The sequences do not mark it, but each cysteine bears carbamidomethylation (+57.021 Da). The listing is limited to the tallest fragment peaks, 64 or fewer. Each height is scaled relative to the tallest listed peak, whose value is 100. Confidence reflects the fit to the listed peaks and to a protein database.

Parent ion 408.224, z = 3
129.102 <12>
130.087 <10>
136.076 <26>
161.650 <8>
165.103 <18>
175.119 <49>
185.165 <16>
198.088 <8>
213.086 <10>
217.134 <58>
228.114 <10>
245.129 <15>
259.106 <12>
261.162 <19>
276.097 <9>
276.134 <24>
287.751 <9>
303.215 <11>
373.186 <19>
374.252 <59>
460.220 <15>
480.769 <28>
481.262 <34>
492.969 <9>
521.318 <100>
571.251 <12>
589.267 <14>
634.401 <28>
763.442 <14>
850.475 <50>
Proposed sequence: PFQSEIFAKR
Match confidence: low
Runners-up: PFQSELFAKR (low)
These differ only by I and L, which have the same mass.
Neutral mass: 1221.650 Da
Explained peaks, assuming the first:
129.102 <12> "n/a"
130.087 <10> "n/a"
136.076 <26> "n/a"
161.650 <8> "n/a"
165.103 <18> "n/a"
175.119 <49> "y1"
185.165 <16> "n/a"
198.088 <8> "n/a"
213.086 <10> "n/a"
217.134 <58> "a2"
228.114 <10> "n/a"
245.129 <15> "b2"
259.106 <12> "n/a"
261.162 <19> "y4^2+"
276.097 <9> "n/a"
276.134 <24> "internal-FQ"
287.751 <9> "n/a"
303.215 <11> "y2"
373.186 <19> "b3"
374.252 <59> "y3"
460.220 <15> "b4"
480.769 <28> "y8-H2O^2+"
481.262 <34> "y8-NH3^2+"
492.969 <9> "n/a"
521.318 <100> "y4"
571.251 <12> "b5-H2O"
589.267 <14> "b5"
634.401 <28> "y5"
763.442 <14> "y6"
850.475 <50> "y7"

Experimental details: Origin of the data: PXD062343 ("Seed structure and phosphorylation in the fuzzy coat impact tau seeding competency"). Source organism: Homo sapiens. The study asks how tau filament core structure and phosphorylation of the disordered fuzzy coat affect tau seeding in primary neurons and mice. For the proteomics part, tau was phosphorylated in vitro with single kinases (CK1 delta, GSK3 beta, SAPK4) or a combination of all three. Excised gel bands were analysed by LC-MS/MS to map phosphorylation sites against untreated tau, with one run per treatment. Sample details: treatment: GSK3 beta + SAPK4 (MAPK13) + CK1 delta kinases. The proteins were cleaved with trypsin. Fragmentation was carried out by HCD, with Orbitrap Exploris 480 as the instrument.